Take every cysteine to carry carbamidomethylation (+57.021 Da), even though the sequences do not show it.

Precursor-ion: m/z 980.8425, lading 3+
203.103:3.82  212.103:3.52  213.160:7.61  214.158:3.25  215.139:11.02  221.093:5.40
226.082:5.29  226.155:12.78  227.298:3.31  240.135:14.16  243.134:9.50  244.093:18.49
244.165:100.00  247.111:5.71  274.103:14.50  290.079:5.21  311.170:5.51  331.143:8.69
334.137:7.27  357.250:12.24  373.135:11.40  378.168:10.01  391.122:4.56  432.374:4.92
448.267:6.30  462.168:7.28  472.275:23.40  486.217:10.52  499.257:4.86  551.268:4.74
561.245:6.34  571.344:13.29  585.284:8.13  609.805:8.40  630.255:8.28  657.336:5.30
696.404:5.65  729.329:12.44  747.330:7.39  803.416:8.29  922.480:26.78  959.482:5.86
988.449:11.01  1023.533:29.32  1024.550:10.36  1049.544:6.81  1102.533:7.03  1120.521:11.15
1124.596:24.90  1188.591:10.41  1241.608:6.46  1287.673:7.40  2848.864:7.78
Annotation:
y(2) 244.17
y(3) 357.25
y(4) 472.28
y(5) 571.34
y(8) 922.48
y(9) 1023.53
b(3) 331.14
b(7) 747.33
y(2)-H2O 226.16
b(6)-H2O 630.26
b(7)-H2O 729.33
int. TT 203.10
int. LV 213.16
int. IT 215.14
int. EI 243.13
int. SGE 274.10
int. CE 290.08
int. YVD 378.17
int. ACET 462.17
Putative peptide: VACETSVTTGLVLVSGEITTSTYVDIPK
Probability correct: 0.90
Modified residues: only the fixed ones
Chemical formula: C128H214N30O46S
Calculated mass: 2939.5049 Da
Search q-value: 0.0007
Stretches of unproven order: V1-C3, E4-V7, T8-T19, S21-Y23, P27-K28

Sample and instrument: Protease used: trypsin.